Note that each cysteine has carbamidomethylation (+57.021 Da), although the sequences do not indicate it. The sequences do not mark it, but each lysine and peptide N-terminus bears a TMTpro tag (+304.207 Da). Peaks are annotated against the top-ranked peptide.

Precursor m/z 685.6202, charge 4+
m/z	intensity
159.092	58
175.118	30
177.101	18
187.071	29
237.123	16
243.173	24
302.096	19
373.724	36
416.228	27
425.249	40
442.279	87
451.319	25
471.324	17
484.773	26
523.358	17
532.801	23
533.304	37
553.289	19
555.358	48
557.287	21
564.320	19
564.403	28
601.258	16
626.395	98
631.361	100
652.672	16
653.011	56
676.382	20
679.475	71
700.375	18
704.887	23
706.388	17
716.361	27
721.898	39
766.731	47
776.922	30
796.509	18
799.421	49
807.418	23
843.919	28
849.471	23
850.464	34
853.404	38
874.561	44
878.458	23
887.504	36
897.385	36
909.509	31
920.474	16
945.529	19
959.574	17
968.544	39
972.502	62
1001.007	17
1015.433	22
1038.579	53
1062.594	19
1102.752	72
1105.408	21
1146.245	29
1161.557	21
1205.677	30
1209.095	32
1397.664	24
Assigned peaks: y1 +R (175.118), y4 +PGL (442.279), y5 +L (555.358), y6 +A (626.395), y8 +GL (796.509), b6 (968.544), b6^2 (484.773), b7^2 +P (533.304), b10^2 +LTY (721.898), b13^2 +AGE (850.464), b15^2 +ED (972.502), b16^2 +G (1001.007), y4-NH3 (425.249), b9-H2O^2 (631.361), b12-H2O^2 (776.922), int EDG (302.096)
Peptide call: LELGHNPLTYAGEEDGLALPGLR (probable, 90%)
Modifications: only the fixed ones; Chemical formula: C116[13C]7H196N30[15N]2O38; Calculated monoisotopic mass: 2738.4564 Da; Precursor error: -1.7 ppm; Matched intensity: 34%; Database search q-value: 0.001; Measured neutral mass: 2738.452 Da; Order not fixed by the main ion series: L1-N6, L8-Y10, A11-E13, E14-D15, P20-L22

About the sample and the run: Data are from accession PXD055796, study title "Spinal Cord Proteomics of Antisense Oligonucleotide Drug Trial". The origin of the sample is Homo sapiens. The digestion used trypsin. How were the spectra acquired? On Orbitrap Astral, using HCD.